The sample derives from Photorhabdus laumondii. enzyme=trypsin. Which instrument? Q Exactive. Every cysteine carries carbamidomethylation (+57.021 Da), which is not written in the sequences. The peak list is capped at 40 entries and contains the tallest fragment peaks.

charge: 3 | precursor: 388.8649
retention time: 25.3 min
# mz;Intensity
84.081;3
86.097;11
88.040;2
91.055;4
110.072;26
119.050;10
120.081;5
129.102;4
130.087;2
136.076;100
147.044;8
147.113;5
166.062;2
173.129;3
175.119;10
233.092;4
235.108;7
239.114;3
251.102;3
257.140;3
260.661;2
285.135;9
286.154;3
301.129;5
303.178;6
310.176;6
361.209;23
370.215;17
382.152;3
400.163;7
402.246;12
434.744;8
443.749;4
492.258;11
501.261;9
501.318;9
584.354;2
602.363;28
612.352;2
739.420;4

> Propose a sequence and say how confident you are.
YDFHTVVQR
Conf.: 99%

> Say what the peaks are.
175.119  y1
303.178  y2
402.246  y3
501.318  y4
602.363  y5
739.420  y6
370.215  y6^2
443.749  y7^2
501.261  y8^2
286.154  y2-NH3
584.354  y5-H2O
361.209  y6-H2O^2
434.744  y7-H2O^2
492.258  y8-H2O^2
251.102  a2
239.114  HT internal
257.140  FH-CO internal
285.135  FH internal
400.163  DFH internal
88.040  imm D
110.072  imm H
120.081  imm F
136.076  imm Y

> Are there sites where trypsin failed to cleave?
No missed sites.

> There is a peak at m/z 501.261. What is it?
m/z 501.261 = y8^2; the last 8 residues (DFHTVVQR), charge 2+.